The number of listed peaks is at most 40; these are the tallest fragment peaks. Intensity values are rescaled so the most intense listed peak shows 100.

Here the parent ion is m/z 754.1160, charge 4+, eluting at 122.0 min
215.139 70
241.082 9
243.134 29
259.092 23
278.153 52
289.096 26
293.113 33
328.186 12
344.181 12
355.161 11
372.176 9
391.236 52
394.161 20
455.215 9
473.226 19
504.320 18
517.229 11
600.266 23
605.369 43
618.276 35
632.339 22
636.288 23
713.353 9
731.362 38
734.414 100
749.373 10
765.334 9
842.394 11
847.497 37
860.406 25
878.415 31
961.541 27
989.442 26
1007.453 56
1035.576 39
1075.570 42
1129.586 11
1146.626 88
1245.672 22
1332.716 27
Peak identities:
278.153: y2
391.236: y3
504.320: y4
605.369: y5
734.414: y6
847.497: y7
961.541: y8
1075.570: y9
1146.626: y10
1245.672: y11
1332.716: y12
243.134: b2
636.288: b5
749.373: b6
878.415: b7
1007.453: b8
1129.586: y10-NH3
517.229: b4-H2O
618.276: b5-H2O
731.362: b6-H2O
860.406: b7-H2O
989.442: b8-H2O
215.139: a2
241.082: int EE-H2O
259.092: int EE
289.096: int C(+57.02)Q
293.113: int YE
344.181: int ETL
372.176: int LEE
394.161: int YET
473.226: int ETLE
Leading candidate: EIYETLEEIADSC(+57.02)QSVANNLETIIMK
Estimated confidence: confident, 99%
Next best: none found
Chemical formula: C128H209N31O48S2; Theoretical neutral mass: 3012.4308 Da; Precursor mass error: +1.4 ppm; Bond coverage: 16 of 25; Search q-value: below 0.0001; Protein: UPF0111 protein YkaA (ykaA, O34454); Residues: 178-203

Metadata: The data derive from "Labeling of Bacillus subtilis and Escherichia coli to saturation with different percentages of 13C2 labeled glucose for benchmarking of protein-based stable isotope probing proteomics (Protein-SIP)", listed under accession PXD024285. Species listed for the study: Escherichia coli and Bacillus subtilis subsp. subtilis 6051-HGW. Experimental condition: strain: ATCC 6051; material: cells; medium: Bacillus minimal medium with glucose; treatment: glucose-2-13C labeling; dose: 0% 13C2 glucose (natural abundance). enzyme=trypsin. Acquisition details: instrument Q Exactive Plus, fragmentation HCD.